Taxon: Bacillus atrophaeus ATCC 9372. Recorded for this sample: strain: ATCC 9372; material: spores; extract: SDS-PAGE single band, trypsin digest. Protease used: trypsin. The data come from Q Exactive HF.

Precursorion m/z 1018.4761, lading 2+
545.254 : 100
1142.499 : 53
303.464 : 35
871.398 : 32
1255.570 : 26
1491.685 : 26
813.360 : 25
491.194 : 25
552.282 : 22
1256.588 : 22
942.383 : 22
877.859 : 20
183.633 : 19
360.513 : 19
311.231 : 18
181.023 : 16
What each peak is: 545.254 [y5], 813.360 [y7], 942.383 [y8], 1142.499 [y10], 1255.570 [y11], 871.398 [y15++], 552.282 [b4], 1491.685 [b12]
Proposed peptide: FFKENDISIEMHPGDEK
Confidence in the match: probable
Modifications: none
Chemical formula: C90H134N22O30S
Monoisotopic mass: 2034.9357 Da
Bond coverage: 7 of 16
Observed mass: 2034.938 Da
Order not shown by the fragments: K3-E4, N5-D6, S8-I9, M11-H12, P13-K17